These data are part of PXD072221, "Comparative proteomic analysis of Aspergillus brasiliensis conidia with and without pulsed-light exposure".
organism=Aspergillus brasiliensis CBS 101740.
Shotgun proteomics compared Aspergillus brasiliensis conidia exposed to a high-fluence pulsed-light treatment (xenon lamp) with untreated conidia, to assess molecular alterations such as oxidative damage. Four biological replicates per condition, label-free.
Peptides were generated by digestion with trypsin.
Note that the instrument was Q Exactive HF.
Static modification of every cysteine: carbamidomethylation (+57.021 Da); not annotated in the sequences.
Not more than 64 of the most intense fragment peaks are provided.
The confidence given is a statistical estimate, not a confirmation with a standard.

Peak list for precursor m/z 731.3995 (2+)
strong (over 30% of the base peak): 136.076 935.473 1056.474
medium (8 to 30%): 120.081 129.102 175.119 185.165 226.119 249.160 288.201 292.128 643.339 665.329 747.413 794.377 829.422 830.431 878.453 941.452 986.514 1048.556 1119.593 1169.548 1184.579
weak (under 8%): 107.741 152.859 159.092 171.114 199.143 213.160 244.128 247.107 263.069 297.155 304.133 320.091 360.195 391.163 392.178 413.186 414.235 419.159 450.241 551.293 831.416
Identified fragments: {"y1 +R": 175.12, "y2 +L": 288.20, "y7": 747.41, "y8 +M": 878.45, "y9 +G": 935.47, "y10 +I": 1048.56, "y11 +A": 1119.59, "b3 +GSV": 244.13, "b5 +VA": 414.24, "b3-H2O": 226.12, "internal VA": 171.11, "internal VV": 199.14, "internal GAY": 292.13, "internal PAGA": 297.16, "imm Y": 136.08}
ID: GSVVAIGMPAGAYLR, near certain
Calculated mass: 1460.7810 Da
Order not fixed by the main ion series: G1-V3, P9-Y13